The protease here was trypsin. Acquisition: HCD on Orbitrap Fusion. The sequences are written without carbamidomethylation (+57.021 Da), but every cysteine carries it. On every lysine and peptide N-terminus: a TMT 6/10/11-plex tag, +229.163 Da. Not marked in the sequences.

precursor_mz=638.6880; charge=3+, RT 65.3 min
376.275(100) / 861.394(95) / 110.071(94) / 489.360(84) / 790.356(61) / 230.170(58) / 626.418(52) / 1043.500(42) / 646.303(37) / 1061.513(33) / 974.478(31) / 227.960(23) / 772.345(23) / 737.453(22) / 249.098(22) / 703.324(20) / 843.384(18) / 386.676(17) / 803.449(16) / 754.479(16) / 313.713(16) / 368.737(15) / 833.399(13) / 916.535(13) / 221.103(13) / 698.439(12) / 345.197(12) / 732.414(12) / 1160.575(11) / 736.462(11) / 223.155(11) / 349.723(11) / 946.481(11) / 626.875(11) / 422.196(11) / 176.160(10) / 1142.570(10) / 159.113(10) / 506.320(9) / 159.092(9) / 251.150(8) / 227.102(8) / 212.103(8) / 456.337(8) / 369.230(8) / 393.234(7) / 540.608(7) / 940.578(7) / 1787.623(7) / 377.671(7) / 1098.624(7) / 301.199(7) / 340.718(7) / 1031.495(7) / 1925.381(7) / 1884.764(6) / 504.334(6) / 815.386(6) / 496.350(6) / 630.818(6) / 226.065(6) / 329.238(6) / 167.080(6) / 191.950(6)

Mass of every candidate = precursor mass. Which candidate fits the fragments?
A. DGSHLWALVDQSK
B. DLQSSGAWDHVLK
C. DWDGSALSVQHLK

Candidate C: DWDGSALSVQHLK.

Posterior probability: 99%
Assigned peaks:
110.07 → H immonium
159.09 → W immonium
223.16 → HL-CO internal
230.17 → tag ion
251.15 → HL internal
313.71 → y(3)++
345.20 → b(1)+
369.23 → y(4)-NH3++
376.28 → y(1)+
489.36 → y(2)+
626.42 → y(3)+
646.30 → b(3)+
703.32 → b(4)+
736.46 → y(4)-H2O+
737.45 → y(4)-NH3+
754.48 → y(4)+
772.35 → b(5)-H2O+
790.36 → b(5)+
833.40 → a(6)+
843.38 → b(6)-H2O+
861.39 → b(6)+
940.58 → y(6)+
946.48 → a(7)+
974.48 → b(7)+
1043.50 → b(8)-H2O+
1061.51 → b(8)+
1142.57 → b(9)-H2O+
1160.58 → b(9)+